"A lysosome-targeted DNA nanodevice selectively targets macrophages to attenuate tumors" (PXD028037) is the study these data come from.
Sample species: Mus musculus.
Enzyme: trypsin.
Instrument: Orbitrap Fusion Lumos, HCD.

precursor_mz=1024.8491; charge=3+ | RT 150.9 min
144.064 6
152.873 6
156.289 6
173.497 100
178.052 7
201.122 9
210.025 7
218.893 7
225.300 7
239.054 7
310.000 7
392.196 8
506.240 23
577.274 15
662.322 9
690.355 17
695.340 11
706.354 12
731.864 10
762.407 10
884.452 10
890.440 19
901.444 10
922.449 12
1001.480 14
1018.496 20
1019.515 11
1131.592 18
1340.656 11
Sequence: EVEQNLERDQVASLSSGVIQEALANNMK
How sure: probable
Runners-up: nothing close
Molecular formula: C127H214N38O48S; Calculated mass: 3071.5193 Da; Mass error: +2.0 ppm; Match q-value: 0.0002; Residues whose order the peaks leave open: E1-V11, S13-V18, E21-A22, N26-K28
Matched peaks: 506.240 y4 | 1018.496 y9 | 890.440 y8 | 1131.592 y10 | 690.355 y6 | 577.274 y5 | 1001.480 y9-NH3 | 706.354 b12^2 | 1340.656 b11 | 1019.515 b19-NH3^2 | 695.340 b6-H2O | 201.122 a2 | 662.322 b11-NH3^2 | 392.196 y3